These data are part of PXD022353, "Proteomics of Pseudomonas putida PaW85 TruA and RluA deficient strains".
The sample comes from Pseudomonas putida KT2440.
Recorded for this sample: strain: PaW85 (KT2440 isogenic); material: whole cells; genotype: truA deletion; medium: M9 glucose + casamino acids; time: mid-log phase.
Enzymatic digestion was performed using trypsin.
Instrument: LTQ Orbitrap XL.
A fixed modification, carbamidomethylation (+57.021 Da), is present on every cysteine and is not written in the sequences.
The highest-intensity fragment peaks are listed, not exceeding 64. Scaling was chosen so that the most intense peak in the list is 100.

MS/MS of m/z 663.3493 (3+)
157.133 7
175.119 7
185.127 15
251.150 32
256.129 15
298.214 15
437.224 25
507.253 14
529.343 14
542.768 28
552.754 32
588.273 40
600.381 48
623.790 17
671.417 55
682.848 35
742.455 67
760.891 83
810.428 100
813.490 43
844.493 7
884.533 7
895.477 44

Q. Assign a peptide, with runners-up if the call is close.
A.
- LHWVHAEACAAAAALLQR	99%

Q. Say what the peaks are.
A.
| m/z | ion |
|---|---|
| 742.455 | y7 |
| 671.417 | y6 |
| 600.381 | y5 |
| 813.490 | y8 |
| 588.273 | b10^2+ |
| 251.150 | b2 |
| 552.754 | b9^2+ |
| 437.224 | b3 |
| 623.790 | b11^2+ |
| 298.214 | internal-ALL |
| 185.127 | internal-AL |
| 529.343 | y4 |
| 884.533 | y9 |
| 175.119 | y1 |
| 157.133 | internal-AL-CO |